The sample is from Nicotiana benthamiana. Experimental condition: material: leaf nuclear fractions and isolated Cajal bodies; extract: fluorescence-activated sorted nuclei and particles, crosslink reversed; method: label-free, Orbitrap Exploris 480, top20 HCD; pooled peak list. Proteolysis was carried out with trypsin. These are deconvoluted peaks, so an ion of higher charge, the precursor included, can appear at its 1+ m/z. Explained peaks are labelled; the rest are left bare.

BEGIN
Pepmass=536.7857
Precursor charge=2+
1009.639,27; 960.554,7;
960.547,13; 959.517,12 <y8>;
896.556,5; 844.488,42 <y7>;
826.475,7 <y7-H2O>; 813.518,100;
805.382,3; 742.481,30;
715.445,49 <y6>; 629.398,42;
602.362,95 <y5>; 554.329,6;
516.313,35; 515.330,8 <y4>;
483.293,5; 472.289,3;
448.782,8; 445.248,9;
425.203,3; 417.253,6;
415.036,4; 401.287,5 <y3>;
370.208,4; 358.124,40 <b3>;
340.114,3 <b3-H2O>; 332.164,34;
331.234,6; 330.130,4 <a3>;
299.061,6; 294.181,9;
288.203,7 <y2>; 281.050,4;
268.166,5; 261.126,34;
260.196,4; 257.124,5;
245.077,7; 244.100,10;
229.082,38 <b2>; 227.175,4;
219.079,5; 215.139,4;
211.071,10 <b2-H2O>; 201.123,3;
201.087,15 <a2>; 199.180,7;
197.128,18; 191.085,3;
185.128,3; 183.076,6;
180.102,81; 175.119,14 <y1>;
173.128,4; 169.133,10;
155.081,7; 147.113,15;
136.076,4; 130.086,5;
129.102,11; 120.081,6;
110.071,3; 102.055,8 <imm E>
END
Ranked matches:
1) (+42.01)-ADEISNIIR, probability 0.75